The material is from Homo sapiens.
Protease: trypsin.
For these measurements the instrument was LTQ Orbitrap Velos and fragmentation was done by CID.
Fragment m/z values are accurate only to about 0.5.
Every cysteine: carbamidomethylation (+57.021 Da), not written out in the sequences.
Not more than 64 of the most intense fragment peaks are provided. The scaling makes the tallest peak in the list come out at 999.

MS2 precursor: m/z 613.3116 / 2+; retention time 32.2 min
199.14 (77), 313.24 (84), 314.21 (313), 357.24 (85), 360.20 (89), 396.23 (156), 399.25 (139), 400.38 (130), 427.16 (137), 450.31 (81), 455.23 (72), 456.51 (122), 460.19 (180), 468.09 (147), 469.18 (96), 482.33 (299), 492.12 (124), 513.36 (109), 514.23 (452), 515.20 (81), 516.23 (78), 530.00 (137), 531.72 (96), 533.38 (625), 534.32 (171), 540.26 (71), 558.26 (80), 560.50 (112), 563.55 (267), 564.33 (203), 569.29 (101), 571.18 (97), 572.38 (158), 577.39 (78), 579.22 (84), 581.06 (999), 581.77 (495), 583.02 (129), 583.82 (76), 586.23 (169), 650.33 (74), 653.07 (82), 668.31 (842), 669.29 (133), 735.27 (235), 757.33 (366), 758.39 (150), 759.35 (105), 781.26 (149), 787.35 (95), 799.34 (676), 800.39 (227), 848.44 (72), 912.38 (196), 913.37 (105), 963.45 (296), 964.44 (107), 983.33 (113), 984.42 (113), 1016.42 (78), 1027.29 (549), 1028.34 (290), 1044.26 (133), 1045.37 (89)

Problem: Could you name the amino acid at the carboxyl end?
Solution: K (lysine).

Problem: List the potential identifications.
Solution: VVDLMAHM[Oxidation]ASK[Label:13C(6)15N(2)] - 0.99

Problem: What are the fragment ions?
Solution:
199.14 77 b2
313.24 84 y3
314.21 313 b3
357.24 85 none
360.20 89 none
396.23 156 none
399.25 139 a4
400.38 130 none
427.16 137 b4
450.31 81 none
455.23 72 none
456.51 122 none
460.19 180 y4
468.09 147 none
469.18 96 none
482.33 299 none
492.12 124 none
513.36 109 none
514.23 452 y9(2+)
515.20 81 none
516.23 78 none
530.00 137 none
531.72 96 none
533.38 625 none
534.32 171 none
540.26 71 b5-H2O
558.26 80 b5
560.50 112 none
563.55 267 none
564.33 203 none
569.29 101 none
571.18 97 none
572.38 158 none
577.39 78 none
579.22 84 y5-H2O
581.06 999 none
581.77 495 none
583.02 129 none
583.82 76 none
586.23 169 none
650.33 74 y6-H2O
653.07 82 none
668.31 842 y6
669.29 133 y6+i
735.27 235 none
757.33 366 none
758.39 150 none
759.35 105 none
781.26 149 none
787.35 95 none
799.34 676 y7
800.39 227 y7+i
848.44 72 none
912.38 196 y8
913.37 105 none
963.45 296 none
964.44 107 none
983.33 113 none
984.42 113 b9
1016.42 78 none
1027.29 549 y9
1028.34 290 y9+i
1044.26 133 none
1045.37 89 none

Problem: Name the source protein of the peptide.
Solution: Glyceraldehyde-3-phosphate dehydrogenase (GAPDH, P04406), residues 324 to 334.

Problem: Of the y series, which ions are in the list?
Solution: y3, y4, y6, y7, y8 and y9.

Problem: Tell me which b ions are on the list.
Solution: b2, b3, b4, b5 and b9.